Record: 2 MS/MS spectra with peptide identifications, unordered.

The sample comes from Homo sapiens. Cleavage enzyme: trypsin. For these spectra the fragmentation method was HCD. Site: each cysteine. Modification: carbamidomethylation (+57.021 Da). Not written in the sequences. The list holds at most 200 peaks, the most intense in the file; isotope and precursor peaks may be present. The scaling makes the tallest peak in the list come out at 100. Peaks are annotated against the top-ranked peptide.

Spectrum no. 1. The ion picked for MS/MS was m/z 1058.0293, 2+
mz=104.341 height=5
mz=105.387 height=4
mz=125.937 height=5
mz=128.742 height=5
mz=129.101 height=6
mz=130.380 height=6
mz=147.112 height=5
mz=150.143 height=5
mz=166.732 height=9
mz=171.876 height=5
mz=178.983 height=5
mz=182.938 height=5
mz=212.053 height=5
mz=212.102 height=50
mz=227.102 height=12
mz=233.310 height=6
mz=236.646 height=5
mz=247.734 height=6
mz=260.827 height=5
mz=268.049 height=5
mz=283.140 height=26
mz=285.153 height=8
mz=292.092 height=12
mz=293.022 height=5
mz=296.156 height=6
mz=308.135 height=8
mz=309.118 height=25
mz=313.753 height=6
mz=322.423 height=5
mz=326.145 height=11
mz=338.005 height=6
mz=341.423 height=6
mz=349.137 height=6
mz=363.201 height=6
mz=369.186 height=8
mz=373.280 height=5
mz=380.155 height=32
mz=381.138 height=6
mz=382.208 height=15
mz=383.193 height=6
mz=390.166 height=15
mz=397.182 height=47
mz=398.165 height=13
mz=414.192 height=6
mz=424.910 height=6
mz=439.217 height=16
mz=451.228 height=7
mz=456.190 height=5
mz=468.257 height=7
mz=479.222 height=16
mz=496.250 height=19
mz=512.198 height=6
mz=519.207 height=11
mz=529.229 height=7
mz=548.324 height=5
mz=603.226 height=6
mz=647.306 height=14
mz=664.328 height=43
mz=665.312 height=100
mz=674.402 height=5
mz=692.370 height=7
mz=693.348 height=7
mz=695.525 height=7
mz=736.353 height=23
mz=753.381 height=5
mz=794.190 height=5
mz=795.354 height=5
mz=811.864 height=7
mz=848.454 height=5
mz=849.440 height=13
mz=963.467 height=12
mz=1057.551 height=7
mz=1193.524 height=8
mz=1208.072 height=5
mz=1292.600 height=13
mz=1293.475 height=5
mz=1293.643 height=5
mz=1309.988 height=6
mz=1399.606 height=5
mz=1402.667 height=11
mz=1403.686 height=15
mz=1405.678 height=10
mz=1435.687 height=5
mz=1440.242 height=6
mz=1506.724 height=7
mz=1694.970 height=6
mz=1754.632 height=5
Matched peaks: 147.112 (y(1) +K); 439.217 (y(3) +YQ(deam)); 665.312 (y(5) +PE); 736.353 (y(6) +A); 849.440 (y(7) +L); 963.467 (y(8) +N); 1193.524 (y(10) +DD); 1292.600 (y(11) +V); 1405.678 (y(12) +L); 1506.724 (y(13) +T); 212.102 (b(2) +NP); 326.145 (b(3) +N); 397.182 (b(4) +A); 496.250 (b(5) +V); 129.101 (y(1)-H2O); 647.306 (y(5)-H2O); 308.135 (b(3)-H2O); 309.118 (b(3)-NH3); 380.155 (b(4)-NH3); 479.222 (b(5)-NH3); 692.370 (b(7)-H2O); 693.348 (b(7)-NH3); 369.186 (a(4)); 468.257 (a(5)); 227.102 (internal PE); 283.140 (internal PNA); 285.153 (internal NAV); 382.208 (internal PNAV); 390.166 (internal PEY); 519.207 (internal PEYQ(deam))
Proposed peptide: NPNAVLTLVDDNLAPEYQ(deam)K
P(correct): 99%
Formula: C93H147N23O33; Theoretical neutral mass: 2114.0532 Da; Order not shown by the fragments: N1-P2, P15-E16, Y17-Q18

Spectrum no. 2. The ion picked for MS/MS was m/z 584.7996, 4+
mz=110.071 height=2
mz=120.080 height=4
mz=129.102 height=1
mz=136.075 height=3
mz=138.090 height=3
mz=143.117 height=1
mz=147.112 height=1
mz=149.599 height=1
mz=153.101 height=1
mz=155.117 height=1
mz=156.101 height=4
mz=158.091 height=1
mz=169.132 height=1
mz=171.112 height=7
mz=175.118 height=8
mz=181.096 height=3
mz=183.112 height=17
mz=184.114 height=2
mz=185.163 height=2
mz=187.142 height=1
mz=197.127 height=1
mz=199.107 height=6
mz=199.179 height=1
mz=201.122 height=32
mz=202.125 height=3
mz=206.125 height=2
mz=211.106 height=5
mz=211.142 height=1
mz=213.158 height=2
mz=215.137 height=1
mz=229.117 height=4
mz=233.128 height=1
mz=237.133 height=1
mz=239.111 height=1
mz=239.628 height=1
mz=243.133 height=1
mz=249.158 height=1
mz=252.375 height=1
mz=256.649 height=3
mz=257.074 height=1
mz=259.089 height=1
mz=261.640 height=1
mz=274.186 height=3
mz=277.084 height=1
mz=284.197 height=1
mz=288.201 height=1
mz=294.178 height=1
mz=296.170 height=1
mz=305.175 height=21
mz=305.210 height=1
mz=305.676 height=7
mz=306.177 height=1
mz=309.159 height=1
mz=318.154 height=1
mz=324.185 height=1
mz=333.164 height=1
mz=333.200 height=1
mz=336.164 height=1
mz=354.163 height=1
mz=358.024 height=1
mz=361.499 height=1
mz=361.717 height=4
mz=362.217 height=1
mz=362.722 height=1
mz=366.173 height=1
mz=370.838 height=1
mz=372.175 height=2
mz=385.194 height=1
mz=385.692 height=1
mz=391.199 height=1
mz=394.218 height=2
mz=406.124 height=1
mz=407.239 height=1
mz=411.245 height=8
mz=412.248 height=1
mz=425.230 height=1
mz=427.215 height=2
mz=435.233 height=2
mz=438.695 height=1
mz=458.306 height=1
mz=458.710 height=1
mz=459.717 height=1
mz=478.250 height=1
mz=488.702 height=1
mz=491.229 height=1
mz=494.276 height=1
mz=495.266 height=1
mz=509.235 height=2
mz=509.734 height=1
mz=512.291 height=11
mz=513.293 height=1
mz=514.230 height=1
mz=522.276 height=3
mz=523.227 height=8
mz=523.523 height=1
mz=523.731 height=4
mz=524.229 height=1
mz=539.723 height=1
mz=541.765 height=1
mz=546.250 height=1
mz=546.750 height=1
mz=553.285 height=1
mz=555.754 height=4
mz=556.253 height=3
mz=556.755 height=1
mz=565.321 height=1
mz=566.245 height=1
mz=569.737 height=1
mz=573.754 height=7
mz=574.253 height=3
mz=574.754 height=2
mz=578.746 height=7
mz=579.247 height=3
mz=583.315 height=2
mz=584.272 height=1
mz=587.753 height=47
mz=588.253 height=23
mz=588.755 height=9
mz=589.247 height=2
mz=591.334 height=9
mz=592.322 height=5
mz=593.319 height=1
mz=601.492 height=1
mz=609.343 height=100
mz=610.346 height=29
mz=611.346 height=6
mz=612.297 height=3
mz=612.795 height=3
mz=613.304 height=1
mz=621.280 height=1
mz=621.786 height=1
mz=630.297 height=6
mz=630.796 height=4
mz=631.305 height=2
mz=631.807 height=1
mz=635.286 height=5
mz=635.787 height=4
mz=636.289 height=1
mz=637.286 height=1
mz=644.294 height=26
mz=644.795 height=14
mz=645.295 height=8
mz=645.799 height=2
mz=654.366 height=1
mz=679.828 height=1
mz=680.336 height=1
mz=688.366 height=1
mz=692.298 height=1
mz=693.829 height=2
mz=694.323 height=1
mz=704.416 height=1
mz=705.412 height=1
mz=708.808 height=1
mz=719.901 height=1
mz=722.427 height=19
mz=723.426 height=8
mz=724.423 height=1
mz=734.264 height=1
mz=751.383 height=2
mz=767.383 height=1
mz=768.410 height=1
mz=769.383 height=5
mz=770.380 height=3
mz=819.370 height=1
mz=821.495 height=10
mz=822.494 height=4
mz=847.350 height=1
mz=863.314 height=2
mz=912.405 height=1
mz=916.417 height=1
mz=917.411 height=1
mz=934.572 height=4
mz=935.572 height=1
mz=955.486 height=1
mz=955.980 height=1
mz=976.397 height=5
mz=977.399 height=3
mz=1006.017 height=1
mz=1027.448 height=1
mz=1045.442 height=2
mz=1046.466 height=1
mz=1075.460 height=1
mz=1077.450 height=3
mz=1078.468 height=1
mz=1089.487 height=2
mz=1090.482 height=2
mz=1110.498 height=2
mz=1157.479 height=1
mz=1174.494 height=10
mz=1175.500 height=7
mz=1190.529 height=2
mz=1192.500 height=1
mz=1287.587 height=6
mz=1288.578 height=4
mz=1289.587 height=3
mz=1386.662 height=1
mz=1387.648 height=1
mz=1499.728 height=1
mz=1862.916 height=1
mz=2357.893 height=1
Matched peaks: 175.118 (y(1) +R); 274.186 (y(2) +V); 411.245 (y(3) +H); 206.125 (y(3) 2+); 512.291 (y(4) +T); 256.649 (y(4) 2+); 609.343 (y(5) +P); 305.175 (y(5) 2+); 722.427 (y(6) +I); 361.717 (y(6) 2+); 821.495 (y(7) +V); 934.572 (y(8) +L); 955.486 (y(16) 2+); 1006.017 (y(17) 2+ +T); 229.117 (b(2) +EV); 427.215 (b(4) +PT); 158.091 (y(1)-NH3); 394.218 (y(3)-NH3); 494.276 (y(4)-H2O); 495.266 (y(4)-NH3); 591.334 (y(5)-H2O); 592.322 (y(5)-NH3); 296.170 (y(5)-H2O 2+); 704.416 (y(6)-H2O); 211.106 (b(2)-H2O); 201.122 (a(2)); 169.132 (internal VP-CO); 171.112 (internal PT-CO); 181.096 (internal PT-H2O); 185.163 (internal LV-CO); 187.142 (internal TL-CO); 197.127 (internal VP); 199.107 (internal PT); 211.142 (internal IP); 213.158 (internal LV); 215.137 (internal TL); 237.133 (internal HV); 239.111 (internal TH); 243.133 (internal EL); 259.089 (internal EE); 277.084 (internal M(ox)E); 318.154 (internal PTH-H2O); 336.164 (internal PTH); 354.163 (internal EEL-H2O); 372.175 (internal EEL); 406.124 (internal M(ox)EE); 435.233 (internal PTHV); 583.315 (internal PTLDR); 110.071 (imm. H); 202.125 (a(2) isotope); 305.676 (y(5) 2+ isotope); 306.177 (y(5) 2+ 2nd isotope); 362.217 (y(6) 2+ isotope); 362.722 (y(6) 2+ 2nd isotope); 412.248 (y(3) isotope); 513.293 (y(4) isotope); 610.346 (y(5) isotope); 611.346 (y(5) 2nd isotope); 723.426 (y(6) isotope); 724.423 (y(6) 2nd isotope); 822.494 (y(7) isotope); 935.572 (y(8) isotope); 955.980 (y(16) 2+ isotope)
Proposed peptide: EVPTLDRADM(ox)EELVIPTHVR
P(correct): 99%
Formula: C100H166N28O34S; Theoretical neutral mass: 2335.1842 Da; Order not shown by the fragments: E1-V2, L5-E12